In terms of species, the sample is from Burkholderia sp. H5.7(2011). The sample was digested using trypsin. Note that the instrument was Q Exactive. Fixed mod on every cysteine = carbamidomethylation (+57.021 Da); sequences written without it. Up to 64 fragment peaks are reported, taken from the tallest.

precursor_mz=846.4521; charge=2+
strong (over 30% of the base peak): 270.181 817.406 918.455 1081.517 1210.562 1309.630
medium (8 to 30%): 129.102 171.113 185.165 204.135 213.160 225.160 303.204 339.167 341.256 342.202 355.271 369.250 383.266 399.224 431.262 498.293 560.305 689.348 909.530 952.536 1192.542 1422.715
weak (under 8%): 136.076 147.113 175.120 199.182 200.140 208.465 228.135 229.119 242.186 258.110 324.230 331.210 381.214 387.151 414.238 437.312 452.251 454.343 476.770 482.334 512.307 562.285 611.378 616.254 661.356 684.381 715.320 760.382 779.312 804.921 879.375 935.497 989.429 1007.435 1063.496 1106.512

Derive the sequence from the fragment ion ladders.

The 2+ precursor ion, m/z 846.4521, has neutral mass 1690.890 Da.

From a start of water plus a proton (19.018), the y ions read from the C-terminal end:
y1 147.113: +128.095 = K
y2 204.135: +57.022 = G
y3 303.204: +99.069 = V
y4 431.262: +128.058 = Q
y5 560.305: +129.043 = E
y6 689.348: +129.043 = E
y7 760.382: +71.034 = A
y8 817.406: +57.024 = G
y9 918.455: +101.049 = T
y10 1081.517: +163.062 = Y
y11 1210.562: +129.045 = E
y12 1309.630: +99.068 = V
y13 1422.715: +113.085 = L/I
Beyond the last y ion, up to the whole peptide (MH+): 269.18 = maybe L/I + R; order not shown

b series, read from the N-terminus, starting from a proton (1.007):
b2 171.113: +170.106 = maybe A + V, or G + L/I; order not shown
b3 270.181: +99.068 = V
b4 383.266: +113.085 = L/I
b5 482.334: +99.068 = V
b6 611.378: +129.044 = E

Result: [170.106 Da]VLVEYTGAEEQVGK, incomplete where a mass is shown. L = Leu or Ile.

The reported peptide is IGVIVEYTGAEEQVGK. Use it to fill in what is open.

- IG: calculated 170.106, observed 170.106
The peptide's calculated mass is 1690.878 Da.

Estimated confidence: firm
What each peak is: 147.113 = y_1, 204.135 = y_2, 303.204 = y_3, 431.262 = y_4, 560.305 = y_5, 689.348 = y_6, 760.382 = y_7, 817.406 = y_8, 918.455 = y_9, 1081.517 = y_10, 1210.562 = y_11, 1309.630 = y_12, 1422.715 = y_13, 171.113 = b_2, 270.181 = b_3, 383.266 = b_4, 482.334 = b_5, 611.378 = b_6, 129.102 = y_1-H2O, 414.238 = y_4-NH3, 1192.542 = y_11-H2O, 242.186 = a_3, 355.271 = a_4, 454.343 = a_5, 185.165 = int(VI-CO), 200.140 = int(QV-CO), 213.160 = int(VI), 228.135 = int(QV), 229.119 = int(VE), 258.110 = int(EQ), 342.202 = int(IVE), 369.250 = int(GVIV), 387.151 = int(EEQ), 136.076 = immonium Y